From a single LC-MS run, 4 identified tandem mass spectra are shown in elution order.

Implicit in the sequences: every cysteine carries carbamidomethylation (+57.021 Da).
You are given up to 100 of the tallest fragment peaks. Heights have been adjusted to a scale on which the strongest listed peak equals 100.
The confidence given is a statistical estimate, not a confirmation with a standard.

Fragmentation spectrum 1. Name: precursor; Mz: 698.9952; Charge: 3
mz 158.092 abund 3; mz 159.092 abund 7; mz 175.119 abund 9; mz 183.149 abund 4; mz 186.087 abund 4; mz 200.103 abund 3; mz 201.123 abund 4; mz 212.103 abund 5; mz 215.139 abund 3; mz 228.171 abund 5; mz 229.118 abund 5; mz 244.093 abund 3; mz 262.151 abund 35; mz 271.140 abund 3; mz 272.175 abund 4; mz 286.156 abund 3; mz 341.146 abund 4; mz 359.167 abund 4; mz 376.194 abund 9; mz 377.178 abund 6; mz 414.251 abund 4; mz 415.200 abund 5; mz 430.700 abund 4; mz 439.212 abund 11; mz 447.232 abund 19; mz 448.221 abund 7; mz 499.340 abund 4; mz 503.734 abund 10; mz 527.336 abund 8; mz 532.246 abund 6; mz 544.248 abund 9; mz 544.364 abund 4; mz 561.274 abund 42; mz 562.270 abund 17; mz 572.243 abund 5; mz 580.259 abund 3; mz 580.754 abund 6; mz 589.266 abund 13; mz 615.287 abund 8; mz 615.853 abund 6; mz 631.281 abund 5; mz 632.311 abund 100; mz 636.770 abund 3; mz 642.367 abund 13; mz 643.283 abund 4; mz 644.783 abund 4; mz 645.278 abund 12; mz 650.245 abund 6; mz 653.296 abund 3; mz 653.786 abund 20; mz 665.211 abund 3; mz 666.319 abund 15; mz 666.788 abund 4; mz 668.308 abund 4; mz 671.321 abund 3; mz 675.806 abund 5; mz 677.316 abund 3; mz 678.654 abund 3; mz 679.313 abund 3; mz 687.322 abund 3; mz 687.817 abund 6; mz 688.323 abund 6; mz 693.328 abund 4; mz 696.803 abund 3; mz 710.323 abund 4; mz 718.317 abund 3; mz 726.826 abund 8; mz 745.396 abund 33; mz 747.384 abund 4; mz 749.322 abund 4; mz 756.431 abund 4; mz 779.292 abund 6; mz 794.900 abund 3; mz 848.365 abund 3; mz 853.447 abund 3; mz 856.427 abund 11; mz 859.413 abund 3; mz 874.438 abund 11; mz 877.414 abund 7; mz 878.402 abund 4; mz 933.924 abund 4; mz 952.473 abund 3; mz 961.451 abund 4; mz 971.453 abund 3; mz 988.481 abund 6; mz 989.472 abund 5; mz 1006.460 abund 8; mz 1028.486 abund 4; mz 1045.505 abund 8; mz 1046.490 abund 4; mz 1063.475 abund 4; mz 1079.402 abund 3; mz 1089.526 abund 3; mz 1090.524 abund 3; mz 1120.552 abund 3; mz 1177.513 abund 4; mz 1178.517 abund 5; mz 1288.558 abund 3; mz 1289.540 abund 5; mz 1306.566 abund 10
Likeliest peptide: KVWLDPNETNEIANANSR and an aluminium ion in place of three protons (+23.958 Da), position not fixed by the fragments
Est. probability: 0.90
Competing matches: -
Protein: Large ribosomal subunit protein eL19 (Rpl19, P84099)
Labelled peaks:
y1-NH3: 158.092
imm(W): 159.092
y1: 175.119
int. AN: 186.087
int. PN: 212.103
b2: 228.171
int. NE: 244.093
y2: 262.151
int. VW: 286.156
int. PNE: 341.146
y3-NH3: 359.167
y3: 376.194
b3: 414.251
b7-NH3(2+): 430.700
b7(2+): 439.212
y4: 447.232
a4: 499.340
b8(2+): 503.734
b4: 527.336
y5-NH3: 544.248
y5: 561.274
y6-NH3: 615.287
y6: 632.311
b5: 666.319
b11-H2O(2+): 666.788
b11(2+): 675.806
parent-NH3(3+): 693.328
y7: 745.396
y8-H2O: 856.427
y8: 874.438
b7: 877.414
y9-NH3: 971.453
y9: 988.481
b8: 1006.460
y10: 1089.526
y10 isotope: 1090.524

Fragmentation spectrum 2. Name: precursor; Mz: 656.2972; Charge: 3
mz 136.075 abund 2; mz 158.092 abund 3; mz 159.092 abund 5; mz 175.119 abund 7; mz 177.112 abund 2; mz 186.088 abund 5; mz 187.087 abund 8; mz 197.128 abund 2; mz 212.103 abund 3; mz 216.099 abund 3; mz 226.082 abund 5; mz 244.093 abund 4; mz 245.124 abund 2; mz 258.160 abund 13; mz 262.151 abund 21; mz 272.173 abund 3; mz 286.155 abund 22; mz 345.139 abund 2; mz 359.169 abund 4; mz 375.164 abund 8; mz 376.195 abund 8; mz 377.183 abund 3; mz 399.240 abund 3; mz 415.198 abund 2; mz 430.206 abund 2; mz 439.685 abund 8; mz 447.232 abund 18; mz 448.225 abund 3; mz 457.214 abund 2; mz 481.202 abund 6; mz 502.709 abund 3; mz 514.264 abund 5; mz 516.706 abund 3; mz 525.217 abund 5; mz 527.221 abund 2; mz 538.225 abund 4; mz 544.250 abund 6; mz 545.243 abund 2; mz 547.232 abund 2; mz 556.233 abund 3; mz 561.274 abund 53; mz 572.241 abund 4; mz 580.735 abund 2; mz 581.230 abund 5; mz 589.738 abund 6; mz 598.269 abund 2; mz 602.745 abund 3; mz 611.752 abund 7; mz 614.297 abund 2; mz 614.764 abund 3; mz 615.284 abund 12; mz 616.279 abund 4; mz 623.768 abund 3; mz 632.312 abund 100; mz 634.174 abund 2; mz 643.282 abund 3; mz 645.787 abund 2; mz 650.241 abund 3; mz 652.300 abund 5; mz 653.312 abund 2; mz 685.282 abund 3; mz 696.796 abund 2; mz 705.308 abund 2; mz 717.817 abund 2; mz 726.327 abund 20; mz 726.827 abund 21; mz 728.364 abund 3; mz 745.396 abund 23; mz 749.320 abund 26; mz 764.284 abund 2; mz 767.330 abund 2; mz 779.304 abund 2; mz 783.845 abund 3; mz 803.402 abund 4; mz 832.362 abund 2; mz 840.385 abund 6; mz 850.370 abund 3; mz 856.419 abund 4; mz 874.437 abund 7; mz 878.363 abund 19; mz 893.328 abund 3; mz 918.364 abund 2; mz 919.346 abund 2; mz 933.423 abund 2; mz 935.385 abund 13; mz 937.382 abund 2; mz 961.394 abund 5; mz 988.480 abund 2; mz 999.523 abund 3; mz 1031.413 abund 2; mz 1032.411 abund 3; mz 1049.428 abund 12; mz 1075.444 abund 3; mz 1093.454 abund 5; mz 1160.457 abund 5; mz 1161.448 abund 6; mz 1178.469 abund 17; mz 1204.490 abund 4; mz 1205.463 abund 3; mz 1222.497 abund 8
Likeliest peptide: VWLDPNETNEIANANSR plus an aluminium ion in place of three protons (+23.958 Da), site not determined
Est. probability: 0.90
Competing matches: -
Protein: Large ribosomal subunit protein eL19 (Rpl19, P84099)
Labelled peaks:
y1-NH3: 158.092
imm(W): 159.092
y1: 175.119
int. AN: 186.088
int. PN: 212.103
int. TN: 216.099
int. NE-H2O: 226.082
int. NE: 244.093
y2-NH3: 245.124
a2: 258.160
y2: 262.151
b2: 286.155
int. NET: 345.139
y3-NH3: 359.169
y3: 376.195
b3: 399.240
y4-NH3: 430.206
y4: 447.232
b4: 538.225
y5-NH3: 544.250
int. PNETN: 556.233
y5: 561.274
y6-H2O: 614.297
y6-NH3: 615.284
y6: 632.312
int. PNETNE: 685.282
y7-NH3: 728.364
y7: 745.396
b6: 749.320
y15-H2O(2+): 832.362
a7: 850.370
y8: 874.437
b7: 878.363
b8-H2O: 961.394
y9: 988.480
b9-H2O: 1075.444
b9: 1093.454
b10-H2O: 1204.490
b10-NH3: 1205.463
b10: 1222.497

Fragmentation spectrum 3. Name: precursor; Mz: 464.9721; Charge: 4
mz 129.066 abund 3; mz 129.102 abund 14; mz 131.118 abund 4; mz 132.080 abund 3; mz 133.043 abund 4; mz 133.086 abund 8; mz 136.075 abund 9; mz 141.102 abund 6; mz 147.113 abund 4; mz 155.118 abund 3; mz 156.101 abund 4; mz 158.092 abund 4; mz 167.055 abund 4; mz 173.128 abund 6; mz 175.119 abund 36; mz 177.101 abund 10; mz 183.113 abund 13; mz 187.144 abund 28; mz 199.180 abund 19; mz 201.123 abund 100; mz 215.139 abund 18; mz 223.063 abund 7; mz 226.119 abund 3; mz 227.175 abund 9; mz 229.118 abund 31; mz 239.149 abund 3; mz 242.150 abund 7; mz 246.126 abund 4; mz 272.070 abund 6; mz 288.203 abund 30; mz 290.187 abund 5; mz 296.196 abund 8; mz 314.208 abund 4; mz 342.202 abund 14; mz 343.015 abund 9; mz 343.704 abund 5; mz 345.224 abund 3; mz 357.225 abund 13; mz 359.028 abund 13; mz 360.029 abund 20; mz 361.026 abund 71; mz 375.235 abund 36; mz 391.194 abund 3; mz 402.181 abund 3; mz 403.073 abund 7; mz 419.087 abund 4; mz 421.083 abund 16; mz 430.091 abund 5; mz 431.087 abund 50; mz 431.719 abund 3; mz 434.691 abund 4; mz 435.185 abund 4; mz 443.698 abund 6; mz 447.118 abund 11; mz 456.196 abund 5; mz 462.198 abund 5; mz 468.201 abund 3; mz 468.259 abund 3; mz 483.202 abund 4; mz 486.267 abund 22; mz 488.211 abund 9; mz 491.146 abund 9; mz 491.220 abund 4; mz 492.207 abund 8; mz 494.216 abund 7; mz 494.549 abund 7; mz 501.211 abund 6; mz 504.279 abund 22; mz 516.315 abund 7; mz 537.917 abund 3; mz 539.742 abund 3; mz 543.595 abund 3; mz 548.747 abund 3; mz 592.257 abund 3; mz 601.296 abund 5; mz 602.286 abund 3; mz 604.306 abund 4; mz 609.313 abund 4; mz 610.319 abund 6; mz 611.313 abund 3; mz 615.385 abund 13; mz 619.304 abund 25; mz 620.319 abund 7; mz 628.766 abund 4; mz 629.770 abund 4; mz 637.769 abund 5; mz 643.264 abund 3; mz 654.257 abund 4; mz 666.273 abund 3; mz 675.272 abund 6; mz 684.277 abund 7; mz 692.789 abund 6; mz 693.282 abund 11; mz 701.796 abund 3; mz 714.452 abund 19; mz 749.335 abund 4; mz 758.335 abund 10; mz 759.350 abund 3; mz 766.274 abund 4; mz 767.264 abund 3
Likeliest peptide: DLILQCLDDKDESIR with an aluminium ion in place of three protons (+23.958 Da) (unlocalised)
Est. probability: 0.90
Competing matches: -
Protein: AP-3 complex subunit delta-1 (Ap3d1, O54774)
Labelled peaks:
imm(C(cam)): 133.043
y1-NH3: 158.092
y1: 175.119
int. LI-CO: 199.180
a2: 201.123
int. LI: 227.175
b2: 229.118
int. LQ: 242.150
y2: 288.203
a3: 314.208
b3: 342.202
y3-H2O: 357.225
y3: 375.235
int. LQC: 402.181
y7-H2O(2+): 434.691
y7-NH3(2+): 435.185
y7(2+): 443.698
y11(3+): 468.201
y4-H2O: 486.267
y8-H2O(2+): 492.207
y8(2+): 501.211
y4: 504.279
y13(3+): 543.595
y9-H2O(2+): 548.747
y5-H2O: 601.296
y5-NH3: 602.286
y5: 619.304
y10-H2O(2+): 628.766
y10(2+): 637.769
y11-H2O(2+): 692.789
y11-NH3(2+): 693.282
y11(2+): 701.796
y12-H2O(2+): 749.335
y12(2+): 758.335

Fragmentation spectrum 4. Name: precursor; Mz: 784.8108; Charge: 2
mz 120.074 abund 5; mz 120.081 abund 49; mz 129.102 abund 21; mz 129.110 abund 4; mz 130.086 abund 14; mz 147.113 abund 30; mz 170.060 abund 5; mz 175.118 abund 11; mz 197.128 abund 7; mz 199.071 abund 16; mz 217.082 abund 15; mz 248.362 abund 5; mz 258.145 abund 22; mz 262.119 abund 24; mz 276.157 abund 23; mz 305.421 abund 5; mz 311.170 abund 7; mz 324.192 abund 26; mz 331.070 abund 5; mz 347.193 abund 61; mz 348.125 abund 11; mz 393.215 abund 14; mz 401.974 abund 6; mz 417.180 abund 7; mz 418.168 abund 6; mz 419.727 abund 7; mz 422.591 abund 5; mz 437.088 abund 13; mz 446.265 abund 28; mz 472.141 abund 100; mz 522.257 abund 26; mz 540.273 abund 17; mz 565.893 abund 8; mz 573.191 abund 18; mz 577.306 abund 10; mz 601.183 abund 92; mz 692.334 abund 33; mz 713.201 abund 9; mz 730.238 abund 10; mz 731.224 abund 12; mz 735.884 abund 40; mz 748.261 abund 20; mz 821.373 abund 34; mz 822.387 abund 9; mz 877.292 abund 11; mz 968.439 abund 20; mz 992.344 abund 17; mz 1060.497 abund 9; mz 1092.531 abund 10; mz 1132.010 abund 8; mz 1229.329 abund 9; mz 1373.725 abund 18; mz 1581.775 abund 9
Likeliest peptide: FNADEFEDMVAEK plus an aluminium ion in place of three protons (+23.958 Da), site not determined
Est. probability: 0.90
Competing matches: -
Labelled peaks:
imm(F): 120.081
y1-H2O: 129.102
y1-NH3: 130.086
y1: 147.113
y2-H2O: 258.145
b2: 262.119
y2: 276.157
y3: 347.193
int. DMVA: 417.180
y4: 446.265
b4: 472.141
a5: 573.191
y5: 577.306
b5: 601.183
y6: 692.334
b6-H2O: 730.238
b6-NH3: 731.224
b6: 748.261
y7: 821.373
b7: 877.292
y8: 968.439

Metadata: This one is from Mus musculus. Recorded for this sample: strain: B16F10; material: cells; genotype: stable expression of TurboID-MFN2; extract: streptavidin pull-down of biotinylated proteins. The protease here was trypsin. MS instrument: Q Exactive | fragmentation: HCD.